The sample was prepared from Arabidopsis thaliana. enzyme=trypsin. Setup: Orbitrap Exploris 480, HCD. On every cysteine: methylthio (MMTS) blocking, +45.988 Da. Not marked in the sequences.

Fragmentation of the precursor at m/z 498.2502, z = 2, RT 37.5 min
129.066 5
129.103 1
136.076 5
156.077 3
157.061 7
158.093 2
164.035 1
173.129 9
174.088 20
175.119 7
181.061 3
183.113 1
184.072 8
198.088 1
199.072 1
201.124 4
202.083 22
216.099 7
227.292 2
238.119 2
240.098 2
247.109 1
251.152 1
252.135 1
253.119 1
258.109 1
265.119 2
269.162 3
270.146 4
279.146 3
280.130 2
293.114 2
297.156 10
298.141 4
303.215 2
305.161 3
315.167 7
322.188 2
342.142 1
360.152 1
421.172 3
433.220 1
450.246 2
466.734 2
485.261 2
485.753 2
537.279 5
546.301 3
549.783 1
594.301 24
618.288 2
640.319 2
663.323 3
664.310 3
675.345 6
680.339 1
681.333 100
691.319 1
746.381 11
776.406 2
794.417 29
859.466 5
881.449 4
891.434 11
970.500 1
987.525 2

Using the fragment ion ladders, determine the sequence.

In neutral form, the 2+ precursor at m/z 498.2502 has a mass of 994.486 Da.

y ions: C-terminus first, starting mass water plus a proton (19.018):
y1 175.119: +156.101 = R
y2 322.188: +147.069 = F
y3 450.246: +128.058 = Q
y4 537.279: +87.033 = S
y5 594.301: +57.022 = G
y6 681.333: +87.032 = S
y7 794.417: +113.084 = L/I
y8 881.449: +87.032 = S
MH+ - last y ion: 114.04 = N

Reading from the N-terminal end, the b series starts at a proton (1.007):
b2 202.083: +201.076 = possibly N + S
b3 315.167: +113.084 = L/I

For the matched peptide, NSISGSQFR, the calculated mass is 994.483 Da. The masses do not tell L from I, so that choice is not read from the ladders.

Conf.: 0.99
Ions assigned: 158.093 (y1-NH3+); 173.129 (int(SI-CO)); 174.088 (a2+); 175.119 (y1+); 183.113 (int(SI-H2O)); 184.072 (b2-H2O+); 198.088 (int(SQ-H2O)); 201.124 (int(SI)); 202.083 (b2+); 216.099 (int(SQ)); 297.156 (b3-H2O+); 298.141 (b3-NH3+); 305.161 (y2-NH3+); 315.167 (b3+); 322.188 (y2+); 360.152 (int(SGSQ)); 433.220 (y3-NH3+); 450.246 (y3+); 537.279 (y4+); 594.301 (y5+); 663.323 (y6-H2O+); 664.310 (y6-NH3+); 681.333 (y6+); 776.406 (y7-H2O+); 794.417 (y7+); 881.449 (y8+)